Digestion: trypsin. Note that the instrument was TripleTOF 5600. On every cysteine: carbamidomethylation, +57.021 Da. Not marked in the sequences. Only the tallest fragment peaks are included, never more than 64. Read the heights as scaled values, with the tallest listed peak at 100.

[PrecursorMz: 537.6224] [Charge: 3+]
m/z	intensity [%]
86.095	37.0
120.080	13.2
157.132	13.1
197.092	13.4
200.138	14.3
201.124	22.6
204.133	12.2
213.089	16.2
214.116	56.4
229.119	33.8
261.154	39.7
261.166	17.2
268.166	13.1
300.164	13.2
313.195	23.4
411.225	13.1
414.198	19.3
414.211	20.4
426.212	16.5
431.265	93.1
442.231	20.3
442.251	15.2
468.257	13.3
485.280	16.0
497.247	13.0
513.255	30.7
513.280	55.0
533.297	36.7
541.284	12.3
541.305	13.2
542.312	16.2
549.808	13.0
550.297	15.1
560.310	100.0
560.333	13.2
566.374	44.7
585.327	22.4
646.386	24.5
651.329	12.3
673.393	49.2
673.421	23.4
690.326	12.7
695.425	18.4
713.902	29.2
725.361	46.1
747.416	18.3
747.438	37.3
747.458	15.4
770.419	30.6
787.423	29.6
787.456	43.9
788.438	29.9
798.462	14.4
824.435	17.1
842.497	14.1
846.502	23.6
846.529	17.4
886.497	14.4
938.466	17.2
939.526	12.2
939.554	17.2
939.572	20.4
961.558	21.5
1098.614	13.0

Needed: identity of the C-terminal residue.
K, lysine.

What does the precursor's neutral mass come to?
1609.845 Da, where the mass equals 3 times (m/z − 1.00728).

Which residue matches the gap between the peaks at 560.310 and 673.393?
The interval measures 113.083 and matches leucine or isoleucine (L/I), residue mass 113.084.

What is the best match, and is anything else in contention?
VNVEAPDVNLEGLGGK, almost certain, 99%

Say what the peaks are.
* 204.133 = y(2)+
* 261.154 = y(3)+
* 431.265 = y(5)+
* 560.310 = y(6)+
* 673.393 = y(7)+
* 787.423 = y(8)+
* 886.497 = y(9)+
* 214.116 = b(2)+
* 442.231 = b(4)+
* 938.466 = b(9)+
* 770.419 = y(8)-NH3+
* 541.284 = y(11)-NH3++
* 197.092 = b(2)-NH3+
* 414.198 = internal NVEA
* 86.095 = immonium L/I

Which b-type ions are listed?
b2, b4 and b9.

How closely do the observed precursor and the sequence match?
Calc. m/z 537.6177, error +8.8 ppm.